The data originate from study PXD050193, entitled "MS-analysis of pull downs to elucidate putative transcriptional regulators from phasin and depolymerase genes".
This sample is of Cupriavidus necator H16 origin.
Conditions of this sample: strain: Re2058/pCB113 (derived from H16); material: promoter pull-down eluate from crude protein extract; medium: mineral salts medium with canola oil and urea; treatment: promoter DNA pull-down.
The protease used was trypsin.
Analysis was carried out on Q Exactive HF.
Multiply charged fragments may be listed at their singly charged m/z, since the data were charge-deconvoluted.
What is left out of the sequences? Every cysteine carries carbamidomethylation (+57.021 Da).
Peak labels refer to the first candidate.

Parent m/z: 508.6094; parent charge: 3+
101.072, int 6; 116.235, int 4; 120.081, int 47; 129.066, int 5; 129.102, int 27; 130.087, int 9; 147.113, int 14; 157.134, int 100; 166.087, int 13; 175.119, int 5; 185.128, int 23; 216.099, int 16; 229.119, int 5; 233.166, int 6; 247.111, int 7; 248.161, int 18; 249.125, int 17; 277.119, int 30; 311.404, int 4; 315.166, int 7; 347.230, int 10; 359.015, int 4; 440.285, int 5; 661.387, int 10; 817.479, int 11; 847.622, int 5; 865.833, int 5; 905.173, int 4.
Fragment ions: 147.11 y1+, 248.16 y2+, 347.23 y3+, 661.39 y6+, 817.48 y8+, 185.13 b2+, 129.10 y1-H2O+, 130.09 y1-NH3+, 157.13 a2+, 216.10 internal TN, 229.12 internal EV, 247.11 internal VM[+15.9949], 249.13 internal FE-CO, 277.12 internal FE, 315.17 internal VTN, 120.08 immonium F
Best hit: AIFEVM[+15.9949]GVTNVVTK
Confidence: 90%
Chemical formula: C68H114N16O21S
Calculated mass: 1522.8065 Da
Precursor mass error: -0.1 ppm
Bond coverage: 6 of 13
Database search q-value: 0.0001
Source protein: Small ribosomal subunit protein uS5 (rpsE, Q0K636)
Protein's organism: Cupriavidus necator
Residues whose order the peaks leave open: A1-I2, F3-M6, G7-V8, T9-V11